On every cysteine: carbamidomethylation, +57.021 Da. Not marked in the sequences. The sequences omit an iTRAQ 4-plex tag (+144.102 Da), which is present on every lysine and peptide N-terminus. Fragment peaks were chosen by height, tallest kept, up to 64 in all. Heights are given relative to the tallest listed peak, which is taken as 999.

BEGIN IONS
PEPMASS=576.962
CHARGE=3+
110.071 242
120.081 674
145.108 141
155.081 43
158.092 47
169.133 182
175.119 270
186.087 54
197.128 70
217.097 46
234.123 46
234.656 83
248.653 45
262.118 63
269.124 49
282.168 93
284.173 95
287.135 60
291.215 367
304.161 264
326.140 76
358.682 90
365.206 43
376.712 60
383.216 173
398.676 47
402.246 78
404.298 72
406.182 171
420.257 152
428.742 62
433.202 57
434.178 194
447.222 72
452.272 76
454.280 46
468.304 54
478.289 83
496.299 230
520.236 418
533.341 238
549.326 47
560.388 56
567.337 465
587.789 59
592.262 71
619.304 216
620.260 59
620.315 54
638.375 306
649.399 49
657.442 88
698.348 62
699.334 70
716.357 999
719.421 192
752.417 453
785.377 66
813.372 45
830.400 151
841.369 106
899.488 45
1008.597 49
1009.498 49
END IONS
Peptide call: HTLAANFNPVSEER
Estimated probability: 99%
Other possibilities: none in contention
Mods: only the fixed ones | Theoretical neutral mass: 1727.8713 Da | Explained intensity: 70% | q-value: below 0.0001 | Protein match: Cation-dependent mannose-6-phosphate receptor (M6pr, P24668) | Organism: Mus musculus
Explained peaks: H immonium = 110.071, F immonium = 120.081, tag ion = 145.108, y1-NH3 = 158.092, int PV-CO = 169.133, y1 = 175.119, int AN = 186.087, int PV = 197.128, int NF-CO = 234.123, b3 2+ = 248.653, int NF = 262.118, b1 = 282.168, b4 2+ = 284.173, y2-NH3 = 287.135, y2 = 304.161, y6 2+ = 358.682, b2-H2O = 365.206, b6 2+ = 376.712, b2 = 383.216, y3 = 433.202, a3 = 468.304, b3-H2O = 478.289, b3 = 496.299, y4 = 520.236, b4-H2O = 549.326, b4 = 567.337, y5 = 619.304, b5 = 638.375, y6-H2O = 698.348, y6-NH3 = 699.334, y6 = 716.357, b6 = 752.417, y7-NH3 = 813.372, y7 = 830.400, b7 = 899.488

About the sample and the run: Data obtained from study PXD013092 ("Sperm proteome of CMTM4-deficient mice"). This one is from Mus musculus. Protease: trypsin. The instrument in this experiment was Q Exactive.